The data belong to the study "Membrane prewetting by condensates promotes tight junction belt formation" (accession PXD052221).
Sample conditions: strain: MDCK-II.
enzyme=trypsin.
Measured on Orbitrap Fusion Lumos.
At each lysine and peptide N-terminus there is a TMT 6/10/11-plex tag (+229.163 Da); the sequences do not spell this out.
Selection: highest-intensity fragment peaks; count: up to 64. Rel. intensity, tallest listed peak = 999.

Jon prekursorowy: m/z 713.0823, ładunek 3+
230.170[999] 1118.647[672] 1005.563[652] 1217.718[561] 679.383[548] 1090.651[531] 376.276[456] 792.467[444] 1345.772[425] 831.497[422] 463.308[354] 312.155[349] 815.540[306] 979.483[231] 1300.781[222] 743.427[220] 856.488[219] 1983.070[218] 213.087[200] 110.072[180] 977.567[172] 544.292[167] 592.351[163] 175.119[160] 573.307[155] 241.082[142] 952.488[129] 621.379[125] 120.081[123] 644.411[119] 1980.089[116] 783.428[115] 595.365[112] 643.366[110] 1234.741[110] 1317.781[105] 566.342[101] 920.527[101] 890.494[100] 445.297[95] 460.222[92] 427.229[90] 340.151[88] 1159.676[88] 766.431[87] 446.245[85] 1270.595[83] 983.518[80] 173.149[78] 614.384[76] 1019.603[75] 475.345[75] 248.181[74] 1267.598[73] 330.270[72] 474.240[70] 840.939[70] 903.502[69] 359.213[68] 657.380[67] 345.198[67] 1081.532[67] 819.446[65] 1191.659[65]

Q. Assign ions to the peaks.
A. 230.170 (whole tag), 359.213 (b1), 376.276 (y1), 445.297 (y2-H2O), 463.308 (y2), 592.351 (y3), 679.383 (y4), 792.467 (y5), 831.497 (b3), 903.502 (y6-NH3), 920.527 (y6), 977.567 (a5), 1005.563 (b5), 1019.603 (y7), 1090.651 (a6), 1118.647 (b6), 1217.718 (b7), 1317.781 (a8), 1345.772 (b8)

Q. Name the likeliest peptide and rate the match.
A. EKDSSLVQLSESK (0.99)